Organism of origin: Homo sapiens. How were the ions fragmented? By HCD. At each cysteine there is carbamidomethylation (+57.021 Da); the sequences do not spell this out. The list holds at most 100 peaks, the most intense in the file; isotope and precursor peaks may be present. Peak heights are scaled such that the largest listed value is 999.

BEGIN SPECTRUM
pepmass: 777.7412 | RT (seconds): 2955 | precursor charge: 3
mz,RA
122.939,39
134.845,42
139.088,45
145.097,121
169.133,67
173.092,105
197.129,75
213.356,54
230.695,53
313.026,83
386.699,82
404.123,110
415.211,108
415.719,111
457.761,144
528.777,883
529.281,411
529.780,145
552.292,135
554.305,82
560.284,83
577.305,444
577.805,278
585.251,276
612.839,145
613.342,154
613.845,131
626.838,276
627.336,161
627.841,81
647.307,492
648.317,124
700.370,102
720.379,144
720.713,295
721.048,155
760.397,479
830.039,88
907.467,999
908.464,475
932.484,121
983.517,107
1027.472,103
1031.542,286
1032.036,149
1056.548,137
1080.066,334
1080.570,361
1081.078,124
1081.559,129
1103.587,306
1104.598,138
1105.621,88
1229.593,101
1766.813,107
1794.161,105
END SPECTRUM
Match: TAPPTPELHGINPVFLSSNPSR, probability 90%
Monoisotopic mass: 2330.2019 Da
Share of listed intensity explained: 50%
Source protein: Polyhomeotic-like protein 1 (PHC1, P78364)
Organism: Homo sapiens
Residues whose order the peaks leave open: T1-A2, P4-T5, P6-N12, P13-V14, S18-R22
Peak labels:
| m/z | ion |
|---|---|
| 145.097 | a2 |
| 169.133 | internal PV-CO |
| 173.092 | b2 |
| 197.129 | internal PV |
| 552.292 | y10++ |
| 560.284 | y5 |
| 647.307 | y6 |
| 720.379 | y20+++ |
| 720.713 | y20+++ M+1 |
| 721.048 | y20+++ M+2 |
| 760.397 | y7 |
| 907.467 | y8 |
| 908.464 | y8 M+1 |
| 932.484 | y17++ |
| 1031.542 | y19++ |
| 1032.036 | y19++ M+1 |
| 1080.066 | y20++ |
| 1080.570 | y20++ M+1 |
| 1081.078 | y20++ M+2 |
| 1103.587 | y10 |
| 1104.598 | y10 M+1 |